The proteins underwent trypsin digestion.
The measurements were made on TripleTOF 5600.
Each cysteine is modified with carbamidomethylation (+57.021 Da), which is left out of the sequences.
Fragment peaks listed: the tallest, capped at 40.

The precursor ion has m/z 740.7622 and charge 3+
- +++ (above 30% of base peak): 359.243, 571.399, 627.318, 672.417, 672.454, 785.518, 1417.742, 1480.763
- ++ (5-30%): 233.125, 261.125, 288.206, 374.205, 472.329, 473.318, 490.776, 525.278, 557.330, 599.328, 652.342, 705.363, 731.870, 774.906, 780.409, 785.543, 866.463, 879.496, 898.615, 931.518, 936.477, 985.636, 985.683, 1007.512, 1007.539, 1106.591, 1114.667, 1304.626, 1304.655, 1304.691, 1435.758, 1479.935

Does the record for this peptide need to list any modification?
No modifications to list.

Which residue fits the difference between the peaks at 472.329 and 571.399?
Difference 99.070, in line with valine (V) (residue mass 99.068).

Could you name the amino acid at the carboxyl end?
Arginine, R.

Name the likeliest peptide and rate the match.
SALGHSVGAVGAVESILTVLALR [0.99]

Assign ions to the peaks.
288.206 [y2+], 359.243 [y3+], 472.329 [y4+], 571.399 [y5+], 652.342 [b7+], 780.409 [b9+], 785.518 [y7+], 898.615 [y8+], 931.518 [b20++], 936.477 [b11+], 985.636 [y9+], 1007.539 [b12+], 1106.591 [b13+], 1114.667 [y10+], 1304.655 [b15-H2O+], 1417.742 [b16-H2O+], 1435.758 [b16+]

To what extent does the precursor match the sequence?
The m/z calculates to 740.7619, so the error is +0.5 ppm.

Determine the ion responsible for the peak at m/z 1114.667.
It is y10+ at m/z 1114.667: the last 10 residues (ESILTVLALR), charge 1+.